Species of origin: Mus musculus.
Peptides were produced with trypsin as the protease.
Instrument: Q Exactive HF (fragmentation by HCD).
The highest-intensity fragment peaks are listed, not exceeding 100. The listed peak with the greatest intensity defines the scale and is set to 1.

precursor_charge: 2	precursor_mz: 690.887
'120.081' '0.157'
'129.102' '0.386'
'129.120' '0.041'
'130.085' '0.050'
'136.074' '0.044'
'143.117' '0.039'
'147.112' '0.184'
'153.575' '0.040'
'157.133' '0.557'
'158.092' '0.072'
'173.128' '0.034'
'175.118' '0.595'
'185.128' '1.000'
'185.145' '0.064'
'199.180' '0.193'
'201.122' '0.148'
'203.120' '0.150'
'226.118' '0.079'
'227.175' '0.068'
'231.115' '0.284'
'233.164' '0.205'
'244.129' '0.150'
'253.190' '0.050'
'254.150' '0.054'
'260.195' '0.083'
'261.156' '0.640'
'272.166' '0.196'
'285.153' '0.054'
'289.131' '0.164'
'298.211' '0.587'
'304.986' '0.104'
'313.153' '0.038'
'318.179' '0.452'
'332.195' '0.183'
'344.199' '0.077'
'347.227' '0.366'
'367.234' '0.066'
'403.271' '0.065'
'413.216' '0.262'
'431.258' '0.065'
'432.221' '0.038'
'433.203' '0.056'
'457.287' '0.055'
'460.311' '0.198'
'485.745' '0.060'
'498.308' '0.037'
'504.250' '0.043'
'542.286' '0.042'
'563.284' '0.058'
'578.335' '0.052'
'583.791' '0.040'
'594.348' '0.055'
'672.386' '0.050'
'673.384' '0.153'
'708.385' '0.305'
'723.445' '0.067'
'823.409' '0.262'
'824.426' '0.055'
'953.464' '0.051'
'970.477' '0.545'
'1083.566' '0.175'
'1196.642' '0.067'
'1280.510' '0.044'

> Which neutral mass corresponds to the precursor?
1379.759 Da, where the mass equals 2 times (m/z − 1.00728).

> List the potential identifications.
AILIFN[+0.9840]NHGKPR
Confidence: confident, 98%

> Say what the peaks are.
y1 175.118
y4 457.287
y5 594.348
y6 708.385
y7 823.409
y8 970.477
y8++ 485.745
y9 1083.566
y9++ 542.286
y10 1196.642
b2 185.128
b3 298.211
b6 673.384
y1-NH3 158.092
y8-NH3 953.464
a2 157.133
internal IL-CO 199.180
internal IL 227.175
imm. F 120.081

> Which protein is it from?
AP-3 complex subunit sigma-1 (Ap3s1, Q9DCR2), residues 4 to 15.

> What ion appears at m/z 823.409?
The ion at m/z 823.409 is y7, corresponding to the last 7 residues (NNHGKPR), charge 1+.